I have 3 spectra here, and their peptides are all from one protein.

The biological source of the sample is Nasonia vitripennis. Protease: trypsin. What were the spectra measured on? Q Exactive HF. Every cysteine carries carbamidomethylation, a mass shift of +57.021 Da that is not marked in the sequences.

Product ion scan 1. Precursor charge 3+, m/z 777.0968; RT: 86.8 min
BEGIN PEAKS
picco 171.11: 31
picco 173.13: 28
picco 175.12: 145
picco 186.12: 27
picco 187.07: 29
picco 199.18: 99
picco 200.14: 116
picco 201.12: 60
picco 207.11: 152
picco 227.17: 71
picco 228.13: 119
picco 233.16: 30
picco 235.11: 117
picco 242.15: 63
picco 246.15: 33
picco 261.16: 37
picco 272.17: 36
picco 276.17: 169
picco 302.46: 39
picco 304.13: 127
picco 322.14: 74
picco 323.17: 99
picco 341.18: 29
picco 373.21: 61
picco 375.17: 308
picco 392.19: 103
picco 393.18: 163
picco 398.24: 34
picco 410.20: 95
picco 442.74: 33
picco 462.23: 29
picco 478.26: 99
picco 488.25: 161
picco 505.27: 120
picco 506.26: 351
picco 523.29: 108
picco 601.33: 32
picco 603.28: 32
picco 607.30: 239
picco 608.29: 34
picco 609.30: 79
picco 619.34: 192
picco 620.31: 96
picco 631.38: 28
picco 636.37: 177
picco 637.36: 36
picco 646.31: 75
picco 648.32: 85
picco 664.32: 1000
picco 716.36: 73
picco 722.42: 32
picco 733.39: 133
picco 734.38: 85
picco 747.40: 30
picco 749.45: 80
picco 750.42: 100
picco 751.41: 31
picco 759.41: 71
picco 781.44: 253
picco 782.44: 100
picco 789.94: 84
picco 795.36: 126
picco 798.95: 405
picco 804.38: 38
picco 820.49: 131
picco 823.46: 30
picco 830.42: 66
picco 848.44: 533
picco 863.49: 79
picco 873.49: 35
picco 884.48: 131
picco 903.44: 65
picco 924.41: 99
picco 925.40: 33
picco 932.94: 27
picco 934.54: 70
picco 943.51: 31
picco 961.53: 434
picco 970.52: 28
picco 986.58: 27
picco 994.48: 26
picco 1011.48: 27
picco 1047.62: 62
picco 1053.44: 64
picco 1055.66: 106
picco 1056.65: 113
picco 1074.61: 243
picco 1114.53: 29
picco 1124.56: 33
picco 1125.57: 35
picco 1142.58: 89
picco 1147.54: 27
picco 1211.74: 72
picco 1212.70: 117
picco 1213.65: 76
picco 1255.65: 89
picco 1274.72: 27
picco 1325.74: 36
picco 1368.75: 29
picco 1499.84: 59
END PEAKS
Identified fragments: 664.32 [y6], 848.44 [y8], 961.53 [y9], 798.95 [y15²⁺], 506.26 [b5], 375.17 [b4-H2O], 1074.61 [y10], 607.30 [y5], 619.34 [b6], 636.37 [internal-PPQSII], 276.17 [y2], 393.18 [b4], 488.25 [b5-H2O], 207.11 [a2], 175.12 [y1], 733.39 [b7], 304.13 [b3-H2O], 228.13 [internal-IN], 235.11 [b2], 200.14 [internal-IN-CO], 523.29 [internal-PPQSI], 750.42 [y14²⁺], 199.18 [internal-II-CO], 323.17 [internal-PPQ], 478.26 [a5], 410.20 [internal-PPQS], 1142.58 [b11], 1255.65 [b12], 789.94 [y15-H2O²⁺], 646.31 [y6-H2O], 322.14 [b3], 716.36 [b7-NH3], 227.17 [internal-II], 242.15 [internal-AIG], 373.21 [internal-IGTT], 201.12 [internal-SI], 1499.84 [y14], 1125.57 [b11-NH3], 1124.56 [b11-H2O], 601.33 [b6-H2O], 171.11 [internal-IG], 943.51 [y9-H2O], 1368.75 [b13], 173.13 [internal-SI-CO], 1274.72 [y12]
First choice: SFSAIINPPQSIILAIGTTETR
Conf.: 99%

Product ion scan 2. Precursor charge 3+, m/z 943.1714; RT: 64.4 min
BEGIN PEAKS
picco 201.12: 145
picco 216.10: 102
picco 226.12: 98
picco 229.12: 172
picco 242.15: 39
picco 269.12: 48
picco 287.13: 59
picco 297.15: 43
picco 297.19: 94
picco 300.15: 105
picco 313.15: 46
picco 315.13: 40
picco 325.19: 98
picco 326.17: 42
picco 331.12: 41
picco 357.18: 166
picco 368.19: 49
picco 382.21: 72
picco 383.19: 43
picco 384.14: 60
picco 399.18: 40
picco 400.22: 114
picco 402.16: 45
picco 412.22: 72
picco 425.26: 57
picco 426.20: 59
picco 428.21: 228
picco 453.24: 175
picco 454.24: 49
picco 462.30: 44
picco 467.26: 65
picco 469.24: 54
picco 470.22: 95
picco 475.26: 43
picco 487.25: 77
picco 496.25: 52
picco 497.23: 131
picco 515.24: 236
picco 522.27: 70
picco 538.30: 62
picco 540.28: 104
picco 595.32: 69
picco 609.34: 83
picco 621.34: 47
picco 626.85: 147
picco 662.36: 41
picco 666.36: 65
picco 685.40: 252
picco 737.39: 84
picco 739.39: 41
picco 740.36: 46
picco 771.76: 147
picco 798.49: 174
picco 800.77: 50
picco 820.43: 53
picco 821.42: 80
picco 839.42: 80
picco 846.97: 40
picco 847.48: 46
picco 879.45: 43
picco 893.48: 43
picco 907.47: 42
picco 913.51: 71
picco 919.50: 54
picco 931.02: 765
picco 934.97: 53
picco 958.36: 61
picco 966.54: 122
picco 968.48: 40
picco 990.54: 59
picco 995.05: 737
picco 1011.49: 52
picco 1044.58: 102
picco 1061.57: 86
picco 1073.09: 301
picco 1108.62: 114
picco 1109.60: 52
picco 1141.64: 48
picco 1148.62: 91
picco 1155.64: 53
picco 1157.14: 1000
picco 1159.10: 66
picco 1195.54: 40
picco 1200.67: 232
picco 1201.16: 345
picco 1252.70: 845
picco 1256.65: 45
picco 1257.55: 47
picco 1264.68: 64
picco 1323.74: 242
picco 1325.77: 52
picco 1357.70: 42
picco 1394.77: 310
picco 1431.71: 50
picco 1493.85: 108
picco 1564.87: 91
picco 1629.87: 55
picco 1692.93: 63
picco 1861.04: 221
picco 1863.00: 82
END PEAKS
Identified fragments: 1157.14 [y26²⁺], 1252.70 [y12], 931.02 [y20²⁺], 995.05 [y22²⁺], 1394.77 [y14], 1073.09 [y24²⁺], 685.40 [y6], 1323.74 [y13], 515.24 [b6], 428.21 [b5], 1861.04 [y20], 453.24 [internal-PAGVGA], 798.49 [y7], 229.12 [b2], 357.18 [b4], 626.85 [y12²⁺], 201.12 [a2], 497.23 [b6-H2O], 966.54 [y21²⁺], 400.22 [a5], 1108.62 [y25²⁺], 1493.85 [y15], 300.15 [b3], 1044.58 [y23²⁺], 216.10 [internal-GAS], 226.12 [internal-PAG], 325.19 [internal-PAGV], 1564.87 [y16], 1148.62 [y26-NH3²⁺], 821.42 [b10-H2O], 839.42 [b10], 487.25 [a6], 382.21 [internal-PAGVG], 412.22 [internal-PISN], 913.51 [y8], 1264.68 [y29²⁺], 1692.93 [y18], 287.13 [internal-AGAS], 1155.64 [y11], 368.19 [internal-PAGAA], 313.15 [internal-GASP], 740.36 [b9], 297.15 [internal-GAPA], 475.26 [y4], 326.17 [internal-DIP], 662.36 [y13²⁺], 846.97 [y18²⁺], 242.15 [internal-LAG]
First choice: DLAGASPAGVGAPAGAAVAAPGGKDIPISNVR
Conf.: 99%

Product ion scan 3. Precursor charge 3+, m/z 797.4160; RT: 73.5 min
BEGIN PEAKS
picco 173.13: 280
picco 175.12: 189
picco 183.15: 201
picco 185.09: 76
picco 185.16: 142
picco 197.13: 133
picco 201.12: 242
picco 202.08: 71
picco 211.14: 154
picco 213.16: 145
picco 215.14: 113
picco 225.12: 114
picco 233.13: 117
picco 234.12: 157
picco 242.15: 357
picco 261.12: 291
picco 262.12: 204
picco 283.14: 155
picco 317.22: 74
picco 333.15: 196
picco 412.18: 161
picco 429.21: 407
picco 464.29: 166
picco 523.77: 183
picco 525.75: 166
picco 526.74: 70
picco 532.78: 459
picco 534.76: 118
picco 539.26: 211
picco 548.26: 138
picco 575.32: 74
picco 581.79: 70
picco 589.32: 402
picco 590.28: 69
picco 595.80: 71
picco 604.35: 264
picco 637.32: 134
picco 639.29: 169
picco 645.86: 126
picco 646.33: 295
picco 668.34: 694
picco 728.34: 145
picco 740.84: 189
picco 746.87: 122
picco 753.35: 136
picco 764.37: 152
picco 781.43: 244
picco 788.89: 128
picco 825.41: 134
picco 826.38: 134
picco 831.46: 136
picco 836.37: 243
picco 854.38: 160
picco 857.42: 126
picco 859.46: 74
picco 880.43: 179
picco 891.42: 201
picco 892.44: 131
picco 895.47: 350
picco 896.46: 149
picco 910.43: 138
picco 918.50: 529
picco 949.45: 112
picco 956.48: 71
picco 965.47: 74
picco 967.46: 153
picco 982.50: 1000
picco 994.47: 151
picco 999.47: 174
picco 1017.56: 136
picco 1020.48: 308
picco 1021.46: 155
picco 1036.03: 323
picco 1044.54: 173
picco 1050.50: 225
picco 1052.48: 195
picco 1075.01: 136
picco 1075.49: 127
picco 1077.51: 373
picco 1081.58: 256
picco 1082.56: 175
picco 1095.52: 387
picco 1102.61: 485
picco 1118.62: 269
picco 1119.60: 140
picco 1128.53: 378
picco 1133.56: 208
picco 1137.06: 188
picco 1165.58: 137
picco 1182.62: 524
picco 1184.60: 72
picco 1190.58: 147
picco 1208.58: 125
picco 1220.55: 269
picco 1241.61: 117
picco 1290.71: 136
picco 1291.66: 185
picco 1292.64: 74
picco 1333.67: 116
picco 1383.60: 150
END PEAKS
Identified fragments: 982.50 [y9], 668.34 [y6], 918.50 [y9-CH4SO], 1182.62 [y11], 532.78 [y10-NH3²⁺], 1095.52 [b10], 1077.51 [b10-H2O], 242.15 [b2], 895.47 [y8], 646.33 [b12-H2O²⁺], 1118.62 [y11-CH4SO], 604.35 [y6-CH4SO], 1081.58 [y10], 781.43 [y7], 539.26 [b10-H2O²⁺], 333.15 [internal-FQG], 1291.66 [b12-H2O], 880.43 [b7], 639.29 [internal-PHEFQ], 464.29 [y4], 994.47 [b9], 1190.58 [b11-H2O], 548.26 [b10²⁺], 1165.58 [y11-NH3], 225.12 [b2-NH3], 1292.64 [b12-NH3], 965.47 [y9-NH3], 317.22 [y3], 595.80 [b11-H2O²⁺]
First choice: LQPHEFQGGTITVSNLGM(ox)FGIK
Conf.: 90%

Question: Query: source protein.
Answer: Tyr recombinase domain-containing protein (100122952, A0A7M7HH37).

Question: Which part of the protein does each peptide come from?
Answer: DLAGASPAGVGAPAGAAVAAPGGKDIPISNVR (354-385), LQPHEFQGGTITVSNLGMFGIK (510-531), SFSAIINPPQSIILAIGTTETR (532-553).

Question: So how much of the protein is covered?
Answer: 76 of 604 amino acid residues (13%).